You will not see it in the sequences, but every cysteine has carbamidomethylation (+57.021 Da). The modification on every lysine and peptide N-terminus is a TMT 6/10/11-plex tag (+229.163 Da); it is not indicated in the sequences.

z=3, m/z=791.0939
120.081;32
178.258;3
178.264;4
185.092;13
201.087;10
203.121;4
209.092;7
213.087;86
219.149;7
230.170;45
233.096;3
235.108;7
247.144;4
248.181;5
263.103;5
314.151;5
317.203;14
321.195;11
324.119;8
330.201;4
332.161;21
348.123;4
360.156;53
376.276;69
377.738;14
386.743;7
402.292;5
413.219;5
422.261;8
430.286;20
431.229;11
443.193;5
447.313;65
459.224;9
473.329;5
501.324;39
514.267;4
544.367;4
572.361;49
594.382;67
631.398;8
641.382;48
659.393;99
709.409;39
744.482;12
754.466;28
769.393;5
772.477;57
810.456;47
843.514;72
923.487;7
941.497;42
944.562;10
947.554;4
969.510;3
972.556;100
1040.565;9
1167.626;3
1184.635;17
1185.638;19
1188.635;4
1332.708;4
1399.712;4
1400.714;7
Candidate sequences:
* SLAASLAEPDFVMTDFAK	99%
Mods: only the fixed ones | Molecular formula: C102[13C]8H173N21[15N]2O32S | Theoretical neutral mass: 2370.2547 Da | Mass error: +2.2 ppm | Bond coverage: 16 of 17 | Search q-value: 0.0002 | Source protein: Ubiquitin-like modifier-activating enzyme 1 (Uba1, G3IBG3) | Protein positions: 305-322 | Organism: Cricetulus griseus | Neutral mass: 2370.260 Da
Interpreted peaks: b8 at 972.556, b5 at 659.393, int PD at 213.087, b7 at 843.514, y1 at 376.276, y3 at 594.382, y2 at 447.313, b6 at 772.477, int PDF at 360.156, b4 at 572.361, b5-18 at 641.382, y5 at 810.456, tag ion at 230.170, y6 at 941.497, y4 at 709.409, b3 at 501.324, imm. F at 120.081, b6-18 at 754.466, int VMT at 332.161, b2 at 430.286, b10 13C at 1185.638, b10 at 1184.635, b1 at 317.203, int PD-28 at 185.092, a6 at 744.482, a8 at 944.562, int AE at 201.087, y7 at 1040.565, int PDFV at 459.224, a5 at 631.398, int DF-28 at 235.108, y6-18 at 923.487, int FV-28 at 219.149, a2 at 402.292, a3 at 473.329, int DF at 263.103, y10 at 1399.712, int MTD at 348.123, a4 at 544.367, int FV at 247.144, int MT at 233.096

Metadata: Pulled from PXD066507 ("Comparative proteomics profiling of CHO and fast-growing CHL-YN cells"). Organism: Cricetulus griseus. Conditions of this sample: tmt channels: CHO-K1-IgG cells, CHL-YN-IgG cells, lung tissue (triplicates); fraction: 12. The enzyme used for digestion was trypsin. Instrument: Orbitrap Fusion Lumos (fragmentation by HCD).